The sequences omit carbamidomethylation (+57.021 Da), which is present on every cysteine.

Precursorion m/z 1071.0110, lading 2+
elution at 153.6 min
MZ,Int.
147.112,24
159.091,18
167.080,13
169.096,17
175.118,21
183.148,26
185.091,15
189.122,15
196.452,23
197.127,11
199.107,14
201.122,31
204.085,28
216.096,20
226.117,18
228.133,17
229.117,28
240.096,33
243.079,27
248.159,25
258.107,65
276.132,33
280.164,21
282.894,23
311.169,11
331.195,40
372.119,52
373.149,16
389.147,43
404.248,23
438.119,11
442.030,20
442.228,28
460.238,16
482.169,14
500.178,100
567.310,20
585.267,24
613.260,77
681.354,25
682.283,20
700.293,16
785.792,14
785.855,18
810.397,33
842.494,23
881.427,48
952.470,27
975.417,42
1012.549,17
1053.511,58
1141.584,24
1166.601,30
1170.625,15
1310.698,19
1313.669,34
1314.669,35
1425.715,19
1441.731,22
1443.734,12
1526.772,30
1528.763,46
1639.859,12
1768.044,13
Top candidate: [Gln->pyro-Glu]-QMEQISQFLTAAENYGVTK
ID confidence: very strong
Other candidates: n/a
Mods: cyclisation to pyroglutamate on the N-terminus
Calculated mass: 2140.0147 Da
Precursor error: -3.4 ppm
Matched intensity: 61%
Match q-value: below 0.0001
From protein: Transgelin (TAGLN, A0A671TGS5)
Protein positions: 95-113
Annotation: 500.178 = b4+, 613.260 = b5+, 258.107 = int(EQ), 1053.511 = y10+, 372.119 = b3+, 881.427 = y8+, 1528.763 = y14+, 389.147 = int(MEQ), 975.417 = b8+, 1314.669 = y12+ isotope, 1313.669 = y12+, 276.132 = int(QF), 810.397 = y7+, 240.096 = int(EQ-H2O), 201.122 = int(IS), 1166.601 = y11+, 243.079 = b2+, 952.470 = y9+, 681.354 = y6+, 248.159 = y2+, 585.267 = a5+, 147.112 = y1+, 404.248 = y4+, 1441.731 = y13+, 567.310 = y5+, 216.096 = int(SQ), 682.283 = b6-H2O+, 700.293 = b6+, 482.169 = b4-H2O+

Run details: The analysed material came from Sparus aurata. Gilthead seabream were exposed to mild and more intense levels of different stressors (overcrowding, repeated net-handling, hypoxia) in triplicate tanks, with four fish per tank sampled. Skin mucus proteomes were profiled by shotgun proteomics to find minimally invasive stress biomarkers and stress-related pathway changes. Experimental condition: material: skin mucus; treatment: hypoxia. Protease: trypsin. Instrument of acquisition: Q Exactive.